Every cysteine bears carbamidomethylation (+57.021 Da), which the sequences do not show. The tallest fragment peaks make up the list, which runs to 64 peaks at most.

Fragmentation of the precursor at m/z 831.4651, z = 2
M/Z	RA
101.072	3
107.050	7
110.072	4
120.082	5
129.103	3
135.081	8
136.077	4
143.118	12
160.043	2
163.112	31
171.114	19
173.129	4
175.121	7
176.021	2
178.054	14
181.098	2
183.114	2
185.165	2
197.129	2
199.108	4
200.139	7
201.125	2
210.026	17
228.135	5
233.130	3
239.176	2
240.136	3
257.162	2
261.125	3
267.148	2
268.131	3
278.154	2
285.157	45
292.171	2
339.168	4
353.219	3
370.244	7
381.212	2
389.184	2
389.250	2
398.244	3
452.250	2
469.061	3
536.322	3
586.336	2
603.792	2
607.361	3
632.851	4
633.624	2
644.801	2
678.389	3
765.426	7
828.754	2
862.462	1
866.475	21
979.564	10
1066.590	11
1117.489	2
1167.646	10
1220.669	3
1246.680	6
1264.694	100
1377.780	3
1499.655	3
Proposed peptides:
1) GLNLPTSITSAAFTLR [firm, 99%]
Modified residues: none
Formula: C74H124N20O23
Calculated mass: 1660.9148 Da
Precursor error: +0.5 ppm
Explained intensity: 68%
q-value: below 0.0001
Precursor neutral mass: 1660.916 Da
Residues the ladder does not order: G1-L2, T14-L15
Peak assignments: 1264.69 y12+ | 285.16 b3+ | 866.48 y8+ | 171.11 b2+ | 143.12 a2+ | 1066.59 y10+ | 1167.65 y11+ | 979.56 y9+ | 765.43 y7+ | 200.14 internal-LN-CO | 175.12 y1+ | 370.24 a4+ | 1246.68 y12-H2O+ | 228.14 internal-LN | 120.08 imm F | 173.13 internal-SI-CO | 632.85 y12++ | 199.11 internal-PT | 678.39 y6+ | 1377.78 y13+ | 398.24 b4+ | 607.36 y5+ | 268.13 b3-NH3+ | 536.32 y4+ | 183.11 internal-SI-H2O | 381.21 b4-NH3+ | 389.25 y3+ | 257.16 a3+ | 201.13 internal-SI | 181.10 internal-PT-H2O | 267.15 b3-H2O+

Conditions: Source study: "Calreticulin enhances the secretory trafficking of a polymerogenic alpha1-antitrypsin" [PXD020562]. Source species: Homo sapiens. Sample conditions: strain: Huh7.5; material: hepatoma cells; treatment: transfected with eYFP-ATZ; extract: GFP-Trap pull-down of eYFP-ATZ. enzyme=trypsin. Fragmentation mode: HCD.